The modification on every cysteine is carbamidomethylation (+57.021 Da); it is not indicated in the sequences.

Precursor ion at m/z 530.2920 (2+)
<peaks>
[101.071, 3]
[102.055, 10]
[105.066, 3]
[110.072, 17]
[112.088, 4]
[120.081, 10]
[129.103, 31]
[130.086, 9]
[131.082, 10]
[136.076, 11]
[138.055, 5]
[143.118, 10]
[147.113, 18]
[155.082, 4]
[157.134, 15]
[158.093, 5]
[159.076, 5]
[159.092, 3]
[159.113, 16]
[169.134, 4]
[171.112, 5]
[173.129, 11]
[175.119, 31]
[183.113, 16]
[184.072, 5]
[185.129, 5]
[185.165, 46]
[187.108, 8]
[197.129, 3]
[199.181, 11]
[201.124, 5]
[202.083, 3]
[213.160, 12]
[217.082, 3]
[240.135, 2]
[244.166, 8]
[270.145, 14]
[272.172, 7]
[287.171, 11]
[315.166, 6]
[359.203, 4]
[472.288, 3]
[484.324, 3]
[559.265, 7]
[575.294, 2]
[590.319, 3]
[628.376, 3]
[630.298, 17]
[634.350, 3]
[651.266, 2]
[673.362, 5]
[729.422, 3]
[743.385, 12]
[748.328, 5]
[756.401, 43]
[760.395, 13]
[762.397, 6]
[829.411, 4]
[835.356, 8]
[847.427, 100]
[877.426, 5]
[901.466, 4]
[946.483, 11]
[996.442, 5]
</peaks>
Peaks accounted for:
y8 847.427
a2 185.165
y1 175.119
y7 760.395
b2 213.160
y2 272.172
internal-SNI 315.166
y1-NH3 158.093
y6 673.362
y3 359.203
y8-H2O 829.411
R-NH3 immonium 112.088
y4 472.288
Best hit: IVSSSNISPR
Confidence in the match: almost certain
Mods: none; Elemental formula: C44H78N14O16; Monoisotopic mass: 1058.5720 Da; Observed mass: 1058.569 Da

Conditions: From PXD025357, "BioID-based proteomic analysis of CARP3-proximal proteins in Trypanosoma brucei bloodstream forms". The sample comes from Trypanosoma brucei. Experimental condition: material: cells; time: bloodstream form. Enzyme used for proteolysis: trypsin. Which instrument? Q Exactive. Peaks come from MaxQuant's processed lists, in which most multiply charged fragments are given as 1+.